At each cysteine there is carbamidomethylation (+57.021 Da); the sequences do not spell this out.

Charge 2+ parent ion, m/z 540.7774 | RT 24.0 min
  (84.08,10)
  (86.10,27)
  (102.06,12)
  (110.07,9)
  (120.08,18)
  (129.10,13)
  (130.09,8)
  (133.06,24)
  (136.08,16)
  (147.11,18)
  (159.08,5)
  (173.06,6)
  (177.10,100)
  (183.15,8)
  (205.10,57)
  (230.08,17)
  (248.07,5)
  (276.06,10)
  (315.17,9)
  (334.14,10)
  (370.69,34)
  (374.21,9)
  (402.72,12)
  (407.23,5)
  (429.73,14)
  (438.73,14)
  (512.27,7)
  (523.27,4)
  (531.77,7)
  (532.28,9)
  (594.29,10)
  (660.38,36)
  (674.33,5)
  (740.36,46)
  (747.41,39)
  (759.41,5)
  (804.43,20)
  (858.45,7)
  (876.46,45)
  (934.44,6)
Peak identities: 147.11 y1 +K; 407.23 y3 +PY; 660.38 y5 +PR; 747.41 y6 +S; 374.21 y6++; 876.46 y7 +E; 438.73 y7++; 512.27 y8++ +F; 205.10 b2 +GF; 334.14 b3 +E; 674.33 b6 +SPR; 934.44 b8 +PY; 129.10 y1-H2O; 130.09 y1-NH3; 858.45 y7-H2O; 429.73 y7-H2O++; 177.10 a2; 531.77 parent-H2O++; 84.08 Imm-K-NH3; 102.06 Imm-E; 120.08 Imm-F; 136.08 Imm-Y
Likeliest peptide: GFESPRPYK - 0.99
Modifications: none; Molecular formula: C50H73N13O14; Calculated monoisotopic mass: 1079.5400 Da; Bond coverage: 6 of 8; Taxon: Homo sapiens; Order not shown by the fragments: P5-R6, P7-Y8

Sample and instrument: Source species: Homo sapiens. The sample: strain: U2OS; treatment: hydroxyurea; time: 2 h; extract: His10-SUMO-2 conjugate purification (denaturing). The proteins had been digested by trypsin. Ions fragmented via HCD.